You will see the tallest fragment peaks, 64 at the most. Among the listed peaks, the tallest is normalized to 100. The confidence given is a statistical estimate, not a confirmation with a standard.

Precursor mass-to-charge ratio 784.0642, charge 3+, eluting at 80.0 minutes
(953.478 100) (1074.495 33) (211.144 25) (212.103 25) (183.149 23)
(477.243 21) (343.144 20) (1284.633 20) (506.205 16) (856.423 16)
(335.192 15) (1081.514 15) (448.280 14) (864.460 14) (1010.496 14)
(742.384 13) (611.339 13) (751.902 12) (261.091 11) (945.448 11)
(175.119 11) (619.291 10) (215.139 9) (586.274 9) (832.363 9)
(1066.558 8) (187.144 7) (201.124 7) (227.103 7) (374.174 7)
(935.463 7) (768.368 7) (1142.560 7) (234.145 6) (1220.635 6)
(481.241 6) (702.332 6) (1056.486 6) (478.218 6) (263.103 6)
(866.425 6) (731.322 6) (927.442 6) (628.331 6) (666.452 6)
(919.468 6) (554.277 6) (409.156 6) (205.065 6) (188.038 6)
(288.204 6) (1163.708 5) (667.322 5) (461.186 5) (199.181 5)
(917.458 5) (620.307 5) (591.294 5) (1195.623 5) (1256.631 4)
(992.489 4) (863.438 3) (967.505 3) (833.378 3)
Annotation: y2 (234.145); y3 (335.192); y4 (448.280); y5 (611.339); y6 (742.384); y7 (856.423); y8 (953.478); y8²⁺ (477.243); y9 (1066.558); b2 (205.065); b6 (731.322); b7 (832.363); b8 (945.448); b9 (1074.495); b10²⁺ (586.274); b11 (1284.633); y8-H2O (935.463); b6-CH4SO (667.322); b7-CH4SO (768.368); b8-H2O (927.442); b9-CH4SO (1010.496); b9-H2O (1056.486); b11-CH4SO (1220.635); a8 (917.458); a11 (1256.631); int PL-CO (183.149); int TL-CO (187.144); int PL (211.144); int PN (212.103); int TL (215.139); int EP (227.103); int PNM (343.144); int NMY (409.156); int HTLE (481.241); int PNMY (506.205); int PNMYL (619.291)
Suggested sequence: GM[+15.9949]EFLHTLEPLIPNMYLTSK (firm)
Mods: oxidation on M2
Molecular formula: C107H168N24O31S2
Calculated mass: 2349.1749 Da
Precursor mass error: -1.7 ppm
Explained intensity: 73%
Bond coverage: 14 of 19
Species: Dreissena polymorpha
Precursor neutral mass: 2349.171 Da

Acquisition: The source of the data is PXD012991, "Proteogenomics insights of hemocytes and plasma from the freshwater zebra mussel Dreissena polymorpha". The origin of the sample is Dreissena polymorpha. The protease here was trypsin. Which instrument? Q Exactive.